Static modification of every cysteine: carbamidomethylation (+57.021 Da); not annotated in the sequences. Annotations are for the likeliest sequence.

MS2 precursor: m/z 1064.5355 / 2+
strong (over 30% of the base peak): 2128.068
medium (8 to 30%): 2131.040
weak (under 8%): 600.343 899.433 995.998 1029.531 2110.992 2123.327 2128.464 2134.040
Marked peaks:
  600.343 y5
  1029.531 y9
  995.998 y17(2+)
  899.433 b7
  2128.068 parent
Best hit: HQLYIDETVNSN[Deamidated]IPTNLR
ID confidence: 30%
Could also be: HQLYIDETVN[Deamidated]SNIPTNLR, 25%
Localization is not certain.
Precursor neutral mass: 2127.056 Da

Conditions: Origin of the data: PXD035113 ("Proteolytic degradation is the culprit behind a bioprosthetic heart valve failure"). Organism(s): Homo sapiens. Protease: trypsin. The instrument in this experiment was maXis.